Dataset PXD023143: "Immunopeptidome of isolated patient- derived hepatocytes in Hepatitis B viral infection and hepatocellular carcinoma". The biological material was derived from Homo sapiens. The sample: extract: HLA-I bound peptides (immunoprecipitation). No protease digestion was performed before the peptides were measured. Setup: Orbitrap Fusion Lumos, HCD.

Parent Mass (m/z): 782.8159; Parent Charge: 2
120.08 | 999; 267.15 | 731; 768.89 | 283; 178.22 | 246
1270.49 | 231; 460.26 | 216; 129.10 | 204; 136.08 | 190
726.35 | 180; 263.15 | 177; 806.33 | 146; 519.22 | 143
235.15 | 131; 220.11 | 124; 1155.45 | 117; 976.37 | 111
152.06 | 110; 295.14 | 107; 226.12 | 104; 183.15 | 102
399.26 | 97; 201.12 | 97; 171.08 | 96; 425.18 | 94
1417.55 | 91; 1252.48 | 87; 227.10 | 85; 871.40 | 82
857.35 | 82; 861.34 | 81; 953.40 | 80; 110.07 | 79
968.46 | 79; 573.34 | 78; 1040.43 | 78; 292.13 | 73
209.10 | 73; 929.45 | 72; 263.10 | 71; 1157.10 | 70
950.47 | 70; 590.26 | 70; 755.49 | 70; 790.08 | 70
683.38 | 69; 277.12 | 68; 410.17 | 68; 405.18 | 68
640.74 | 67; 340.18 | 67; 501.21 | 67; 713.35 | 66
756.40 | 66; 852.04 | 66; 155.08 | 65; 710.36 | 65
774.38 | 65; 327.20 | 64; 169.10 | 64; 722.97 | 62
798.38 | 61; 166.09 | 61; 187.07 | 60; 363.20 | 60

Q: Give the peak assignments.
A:
| m/z | ion |
|---|---|
| 110.07 | H immonium |
| 120.08 | F immonium |
| 166.09 | y(1)+ |
| 209.10 | int(AH) |
| 263.10 | int(FD) |
| 267.15 | a(2)+ |
| 277.12 | y(2)-H2O+ |
| 295.14 | b(2)+ |
| 410.17 | b(3)+ |
| 425.18 | int(SEAH) |
| 501.21 | y(4)-H2O+ |
| 519.22 | y(4)+ |
| 590.26 | y(5)+ |
| 806.33 | y(7)+ |
| 953.40 | y(8)+ |
| 1040.43 | y(9)+ |
| 1155.45 | y(10)+ |
| 1252.48 | b(11)-H2O+ |
| 1270.49 | b(11)+ |
| 1417.55 | y(12)+ |

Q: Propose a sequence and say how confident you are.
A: FFDDSFSEAHSEF, probability 0.99

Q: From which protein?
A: Protein disulfide-isomerase A3 (PDIA3, P30101), residues 159 to 171.

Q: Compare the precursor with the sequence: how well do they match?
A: The error is +1.2 ppm relative to the theoretical m/z of 782.8150.

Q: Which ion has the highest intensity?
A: Peak m/z 120.08 -> F immonium: the immonium ion of phenylalanine.